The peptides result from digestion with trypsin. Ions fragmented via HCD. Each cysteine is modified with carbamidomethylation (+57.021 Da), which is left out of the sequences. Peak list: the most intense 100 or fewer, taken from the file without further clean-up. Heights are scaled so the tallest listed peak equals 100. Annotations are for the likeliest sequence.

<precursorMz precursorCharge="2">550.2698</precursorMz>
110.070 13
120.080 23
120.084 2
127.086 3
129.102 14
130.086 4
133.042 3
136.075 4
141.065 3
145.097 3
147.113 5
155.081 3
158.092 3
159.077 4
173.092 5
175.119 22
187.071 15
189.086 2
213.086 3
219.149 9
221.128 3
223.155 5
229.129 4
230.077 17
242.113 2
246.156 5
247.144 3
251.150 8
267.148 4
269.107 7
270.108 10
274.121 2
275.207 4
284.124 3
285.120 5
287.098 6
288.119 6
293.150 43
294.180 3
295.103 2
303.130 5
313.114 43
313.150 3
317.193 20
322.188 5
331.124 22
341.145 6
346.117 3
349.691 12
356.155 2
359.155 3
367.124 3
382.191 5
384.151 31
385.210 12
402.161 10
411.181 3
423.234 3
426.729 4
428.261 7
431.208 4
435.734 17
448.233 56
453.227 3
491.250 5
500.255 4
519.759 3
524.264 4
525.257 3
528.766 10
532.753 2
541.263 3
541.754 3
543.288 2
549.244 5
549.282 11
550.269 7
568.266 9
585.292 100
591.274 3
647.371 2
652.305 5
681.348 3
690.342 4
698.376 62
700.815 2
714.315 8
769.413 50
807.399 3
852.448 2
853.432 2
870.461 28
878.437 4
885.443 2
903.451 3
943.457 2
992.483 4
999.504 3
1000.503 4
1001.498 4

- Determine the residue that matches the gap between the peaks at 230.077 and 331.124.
  The observed gap, 101.047, agrees with the residue mass of threonine (T), 101.048.

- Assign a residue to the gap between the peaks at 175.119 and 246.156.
  Here the gap is 71.037, a match for alanine (A) with its residue mass of 71.037.

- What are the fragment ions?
  585.292  y5
698.376  y6
448.233  y4
769.413  y7
313.114  b3-H2O
293.150  y5++
384.151  b4-H2O
870.461  y8
175.119  y1
331.124  b3
317.193  y3
230.077  b2
435.734  y8++
110.070  immonium H
349.691  y6++
385.210  y7++
402.161  b4
568.266  y5-NH3
251.150  internal LH
269.107  internal HM
550.269  precursor++
173.092  internal TA
322.188  internal ALH
303.130  a3
491.250  y9-H2O++
382.191  internal LHM
652.305  b6
223.155  internal LH-CO
246.156  y2
229.129  y2-NH3
426.729  y8-H2O++
431.208  y4-NH3
500.255  y9++
158.092  y1-NH3
145.097  internal TA-CO
541.263  precursor-H2O++
541.754  precursor-NH3++
681.348  y6-NH3
411.181  internal HMAA
423.234  internal TALH
155.081  internal TA-H2O
999.504  y9
453.227  internal ALHM
852.448  y8-H2O
274.121  internal MAA
853.432  y8-NH3

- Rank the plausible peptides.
  1) [Carbamyl]-GETALHMAAR, probability 99%

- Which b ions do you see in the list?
  b2, b3, b4 and b6.

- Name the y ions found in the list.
  y1, y2, y3, y4, y5, y6, y7, y8 and y9.

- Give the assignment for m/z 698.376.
  m/z 698.376 corresponds to y6, i.e. the last 6 residues (LHMAAR), charge 1+.